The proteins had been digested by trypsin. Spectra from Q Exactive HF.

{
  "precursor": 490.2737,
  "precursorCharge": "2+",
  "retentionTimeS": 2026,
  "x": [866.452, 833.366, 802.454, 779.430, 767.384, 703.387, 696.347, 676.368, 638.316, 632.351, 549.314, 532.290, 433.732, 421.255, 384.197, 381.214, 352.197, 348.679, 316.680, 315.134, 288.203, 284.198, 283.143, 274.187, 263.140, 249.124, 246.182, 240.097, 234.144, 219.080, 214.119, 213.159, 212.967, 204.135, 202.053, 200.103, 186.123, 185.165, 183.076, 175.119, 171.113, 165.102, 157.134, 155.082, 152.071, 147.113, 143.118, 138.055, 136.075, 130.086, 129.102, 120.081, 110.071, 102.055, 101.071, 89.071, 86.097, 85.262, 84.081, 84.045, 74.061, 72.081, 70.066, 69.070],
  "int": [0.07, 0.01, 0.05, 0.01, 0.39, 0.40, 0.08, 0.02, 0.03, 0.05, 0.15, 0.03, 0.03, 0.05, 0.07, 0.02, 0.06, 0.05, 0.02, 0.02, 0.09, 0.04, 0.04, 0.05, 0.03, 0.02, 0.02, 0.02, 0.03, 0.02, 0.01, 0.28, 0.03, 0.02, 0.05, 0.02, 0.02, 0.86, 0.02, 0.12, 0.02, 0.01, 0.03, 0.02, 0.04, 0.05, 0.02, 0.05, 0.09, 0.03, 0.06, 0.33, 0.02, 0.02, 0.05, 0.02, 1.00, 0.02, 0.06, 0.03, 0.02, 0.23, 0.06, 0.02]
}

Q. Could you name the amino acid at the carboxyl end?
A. Residue: arginine (R).

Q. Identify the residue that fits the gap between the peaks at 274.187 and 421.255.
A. The spacing of 147.068 matches phenylalanine (F), whose residue mass is 147.068.

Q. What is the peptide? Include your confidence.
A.
  IVAM(ox)QFVR, 0.99

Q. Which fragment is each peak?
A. 72.081 [immonium V] | 84.045 [immonium Q-NH3] | 86.097 [immonium L/I] | 101.071 [immonium Q] | 120.081 [immonium F] | 143.118 [int(VA-CO)] | 171.113 [int(VA)] | 175.119 [y1] | 185.165 [a2] | 213.159 [b2] | 219.080 [int(AM(ox))] | 274.187 [y2] | 284.198 [b3] | 316.680 [y5-CH4SO²⁺] | 348.679 [y5²⁺] | 352.197 [y6-CH4SO²⁺] | 384.197 [y6²⁺] | 421.255 [y3] | 433.732 [y7²⁺] | 532.290 [y4-NH3] | 549.314 [y4] | 632.351 [y5-CH4SO] | 696.347 [y5] | 703.387 [y6-CH4SO] | 767.384 [y6] | 802.454 [y7-CH4SO] | 866.452 [y7]

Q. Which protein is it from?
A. Dihydropyrimidine dehydrogenase [NADP(+)] (DPYD, Q28007), residues 403 to 410.

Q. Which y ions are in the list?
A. y1, y2, y3, y4, y5, y6 and y7.